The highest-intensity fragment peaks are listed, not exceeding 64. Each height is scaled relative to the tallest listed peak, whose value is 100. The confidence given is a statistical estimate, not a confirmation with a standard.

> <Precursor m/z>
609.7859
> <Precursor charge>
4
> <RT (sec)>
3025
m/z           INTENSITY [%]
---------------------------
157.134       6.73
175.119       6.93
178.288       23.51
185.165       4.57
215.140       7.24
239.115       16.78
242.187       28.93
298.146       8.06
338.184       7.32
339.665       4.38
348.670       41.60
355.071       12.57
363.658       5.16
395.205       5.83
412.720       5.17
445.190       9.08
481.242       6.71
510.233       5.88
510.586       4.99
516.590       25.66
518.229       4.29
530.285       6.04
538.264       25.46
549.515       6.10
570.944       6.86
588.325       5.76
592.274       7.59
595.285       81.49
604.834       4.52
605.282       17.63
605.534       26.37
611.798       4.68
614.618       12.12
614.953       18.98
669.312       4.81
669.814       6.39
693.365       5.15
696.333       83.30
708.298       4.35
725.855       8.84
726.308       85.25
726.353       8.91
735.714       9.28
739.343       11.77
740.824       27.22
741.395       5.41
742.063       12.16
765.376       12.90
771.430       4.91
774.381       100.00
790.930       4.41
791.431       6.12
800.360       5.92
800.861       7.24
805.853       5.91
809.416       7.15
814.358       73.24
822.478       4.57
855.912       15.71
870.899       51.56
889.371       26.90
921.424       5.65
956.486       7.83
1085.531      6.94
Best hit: THGVDTDYPLDHEFITGGE[+14.0157]YR
Estimated probability: 0.90
Other candidates: none close
Mods: methylation on E19 | Molecular formula: C108H154N28O37 | Precursor mass error: +4.7 ppm | Share of listed intensity explained: 83% | Source protein: DNA gyrase subunit B (gyrB, P0AES7) | Protein positions: 668-688 | Protein's organism: Escherichia coli | Precursor neutral mass: 2435.114 Da | Stretches of unproven order: T1-H2, G3-V4, T6-D7
Peaks accounted for: 175.119 = y1, 338.184 = y2, 481.242 = y3, 538.264 = y4, 595.285 = y5, 298.146 = y5(2+), 696.333 = y6, 348.670 = y6(2+), 809.416 = y7, 956.486 = y8, 1085.531 = y9, 611.798 = y10(2+), 669.312 = y11(2+), 725.855 = y12(2+), 774.381 = y13(2+), 516.590 = y13(3+), 855.912 = y14(2+), 570.944 = y14(3+), 239.115 = b2, 395.205 = b4, 510.233 = b5, 726.308 = b7, 363.658 = b7(2+), 889.371 = b8, 445.190 = b8(2+), 740.824 = b13(2+), 814.358 = b14(2+), 870.899 = b15(2+), 921.424 = b16(2+), 614.618 = b16(3+), 339.665 = y6-H2O(2+), 765.376 = y13-H2O(2+), 708.298 = b7-H2O, 605.282 = precursor-H2O(4+), 605.534 = precursor-NH3(4+), 215.140 = int(IT), 592.274 = int(PLDHE), 739.343 = int(PLDHEF), 614.953 = b16(3+) M+1, 669.814 = y11(2+) M+1, 726.353 = y12(2+) M+1

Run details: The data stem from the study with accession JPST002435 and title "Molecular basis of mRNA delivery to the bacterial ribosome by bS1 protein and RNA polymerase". The specimen is from Escherichia coli. Digestion was done with trypsin. Instrument: Orbitrap Fusion Lumos, HCD.